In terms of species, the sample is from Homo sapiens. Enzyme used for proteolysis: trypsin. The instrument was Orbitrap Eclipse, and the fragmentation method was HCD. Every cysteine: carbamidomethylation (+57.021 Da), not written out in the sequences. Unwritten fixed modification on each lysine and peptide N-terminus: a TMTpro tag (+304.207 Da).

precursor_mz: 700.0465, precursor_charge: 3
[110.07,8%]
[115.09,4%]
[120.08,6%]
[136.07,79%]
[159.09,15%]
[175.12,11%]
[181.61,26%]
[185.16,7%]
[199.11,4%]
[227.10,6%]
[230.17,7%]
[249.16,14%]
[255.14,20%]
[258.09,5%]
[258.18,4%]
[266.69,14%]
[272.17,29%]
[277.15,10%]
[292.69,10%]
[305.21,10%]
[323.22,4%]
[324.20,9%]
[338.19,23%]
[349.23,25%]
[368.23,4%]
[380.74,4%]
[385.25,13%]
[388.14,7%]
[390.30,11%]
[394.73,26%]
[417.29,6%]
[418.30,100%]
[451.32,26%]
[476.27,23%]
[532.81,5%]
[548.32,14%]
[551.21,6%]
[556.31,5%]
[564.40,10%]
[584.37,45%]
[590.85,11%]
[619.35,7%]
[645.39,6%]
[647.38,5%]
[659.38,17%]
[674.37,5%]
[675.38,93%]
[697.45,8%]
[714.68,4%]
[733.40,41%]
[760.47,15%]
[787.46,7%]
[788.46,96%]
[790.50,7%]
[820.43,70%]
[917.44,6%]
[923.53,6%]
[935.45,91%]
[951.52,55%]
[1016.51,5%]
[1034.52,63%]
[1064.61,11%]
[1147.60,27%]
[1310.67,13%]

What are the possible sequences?
LPCIYLVDSGGAYLPR
Confidence in the match: 0.99
Runners-up: none close

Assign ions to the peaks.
{"175.12": "y1", "272.17": "y2", "385.25": "y3", "548.32": "y4", "619.35": "y5", "733.40": "y7", "820.43": "y8", "935.45": "y9", "1034.52": "y10", "1147.60": "y11", "1310.67": "y12", "418.30": "b1", "675.38": "b3", "788.46": "b4", "951.52": "b5", "1064.61": "b6", "255.14": "y2-NH3", "368.23": "y3-NH3", "917.44": "y9-H2O", "1016.51": "y10-H2O", "390.30": "a1", "647.38": "a3", "760.47": "a4", "923.53": "a5", "249.16": "int(IY-CO)", "258.09": "int(PC)", "277.15": "int(IY)", "136.07": "imm. Y", "305.21": "whole tag"}